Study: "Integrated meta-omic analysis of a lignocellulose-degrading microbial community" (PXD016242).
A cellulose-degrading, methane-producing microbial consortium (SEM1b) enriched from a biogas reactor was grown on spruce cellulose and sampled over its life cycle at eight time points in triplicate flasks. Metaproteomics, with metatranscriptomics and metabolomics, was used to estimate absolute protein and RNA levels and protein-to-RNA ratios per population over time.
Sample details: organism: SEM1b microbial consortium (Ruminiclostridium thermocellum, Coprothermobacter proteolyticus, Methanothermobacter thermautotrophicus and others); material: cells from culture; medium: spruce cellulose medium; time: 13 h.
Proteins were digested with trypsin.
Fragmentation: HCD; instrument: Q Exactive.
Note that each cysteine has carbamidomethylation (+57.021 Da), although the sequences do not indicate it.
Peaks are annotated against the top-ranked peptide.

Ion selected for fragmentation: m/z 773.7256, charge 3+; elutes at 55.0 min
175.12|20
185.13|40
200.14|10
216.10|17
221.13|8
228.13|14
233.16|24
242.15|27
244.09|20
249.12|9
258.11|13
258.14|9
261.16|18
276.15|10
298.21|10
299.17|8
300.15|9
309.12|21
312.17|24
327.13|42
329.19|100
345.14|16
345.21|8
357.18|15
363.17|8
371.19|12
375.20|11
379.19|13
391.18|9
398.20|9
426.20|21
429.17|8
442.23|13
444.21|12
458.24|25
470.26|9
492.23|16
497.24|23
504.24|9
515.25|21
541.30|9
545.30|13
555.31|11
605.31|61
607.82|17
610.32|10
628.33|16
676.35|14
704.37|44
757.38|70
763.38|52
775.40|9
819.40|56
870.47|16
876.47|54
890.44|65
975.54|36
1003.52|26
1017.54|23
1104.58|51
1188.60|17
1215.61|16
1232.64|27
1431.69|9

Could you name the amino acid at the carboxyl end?
That is arginine (R).

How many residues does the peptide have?
Number of residues: 21.

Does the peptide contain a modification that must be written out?
No modification to report.

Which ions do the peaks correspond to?
175.12 [y1], 185.13 [internal-AI], 200.14 [internal-QV-CO], 216.10 [internal-SQ], 228.13 [internal-QV], 233.16 [internal-IF-CO], 242.15 [internal-QL], 244.09 [internal-NE], 261.16 [internal-IF], 299.17 [internal-QVA], 300.15 [internal-LAD], 312.17 [y3-NH3], 327.13 [b3-H2O], 329.19 [y3], 345.14 [b3], 357.18 [internal-INE], 375.20 [internal-FIN], 426.20 [b4-H2O], 429.17 [internal-NEGQ], 444.21 [b4], 458.24 [y4], 497.24 [b5-H2O], 504.24 [internal-FINE], 515.25 [b5], 605.31 [y5], 610.32 [b6-H2O], 628.33 [b6], 704.37 [y6], 757.38 [b7-H2O], 775.40 [b7], 819.40 [y7], 870.47 [b8-H2O], 890.44 [y8], 1003.52 [y9], 1431.69 [y13]

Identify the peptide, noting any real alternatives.
ESQVAIFINEGQLADVFEPGR
Confidence: 0.99

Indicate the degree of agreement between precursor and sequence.
Calculation gives m/z 773.7254, hence an error of +0.3 ppm.

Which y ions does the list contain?
y1, y3, y4, y5, y6, y7, y8, y9 and y13.

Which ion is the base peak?
m/z 329.19 is due to y3, that is, the last 3 residues (PGR), charge 1+.

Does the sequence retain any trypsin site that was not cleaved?
It has none.